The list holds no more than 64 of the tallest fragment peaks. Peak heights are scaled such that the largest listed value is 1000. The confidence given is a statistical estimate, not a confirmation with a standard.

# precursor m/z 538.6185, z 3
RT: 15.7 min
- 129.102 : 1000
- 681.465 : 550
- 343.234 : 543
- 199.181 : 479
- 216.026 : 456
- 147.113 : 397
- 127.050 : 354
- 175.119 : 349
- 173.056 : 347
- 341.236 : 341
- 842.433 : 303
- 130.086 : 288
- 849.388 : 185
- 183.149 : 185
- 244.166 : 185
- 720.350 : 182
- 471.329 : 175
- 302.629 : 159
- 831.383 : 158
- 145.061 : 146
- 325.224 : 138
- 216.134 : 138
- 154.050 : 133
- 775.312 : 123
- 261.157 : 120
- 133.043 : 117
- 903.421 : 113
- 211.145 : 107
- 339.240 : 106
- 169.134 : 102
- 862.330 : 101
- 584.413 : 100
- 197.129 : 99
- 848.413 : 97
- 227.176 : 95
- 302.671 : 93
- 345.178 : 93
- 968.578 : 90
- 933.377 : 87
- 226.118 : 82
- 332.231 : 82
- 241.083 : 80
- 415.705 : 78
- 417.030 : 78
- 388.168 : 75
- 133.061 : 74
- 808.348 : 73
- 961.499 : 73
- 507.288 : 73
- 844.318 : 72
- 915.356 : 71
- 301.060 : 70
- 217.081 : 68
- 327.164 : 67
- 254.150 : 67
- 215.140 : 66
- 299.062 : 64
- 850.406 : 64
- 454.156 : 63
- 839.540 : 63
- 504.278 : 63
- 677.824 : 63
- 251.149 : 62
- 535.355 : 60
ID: GDEESKESAPIKPVK
Assignment confidence: confident, 99%
Alternative assignments: none
Calculated mass: 1612.8308 Da
Precursor mass error: +1.8 ppm
Bonds covered: 8 of 14
Protein match: Nuclear migration protein nudC (EmuJ_000463400, A0A068Y2R1)
Taxon: Echinococcus multilocularis
Neutral mass: 1612.834 Da
Fragment annotation:
- y1, 147.113
- y3, 343.234
- y4, 471.329
- y5, 584.413
- y6, 681.465
- y6++, 341.236
- y8, 839.540
- y9, 968.578
- b2, 173.056
- b7, 775.312
- b9, 933.377
- y1-H2O, 129.102
- y1-NH3, 130.086
- y3-H2O, 325.224
- a2, 145.061
- internal-ESK-H2O, 327.164
- internal-PIK, 339.240
- internal-ESK, 345.178
Likely also present: ILQSEGSVNK (2+, m/z 537.79): b2 227.176, y2 261.157, y5 504.278, y7 720.350, y8 848.413, y9 961.499

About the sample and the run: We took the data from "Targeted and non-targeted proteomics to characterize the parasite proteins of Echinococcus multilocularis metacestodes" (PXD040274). The sample was taken from Echinococcus multilocularis. Protease used: trypsin. The fragmentation method was HCD.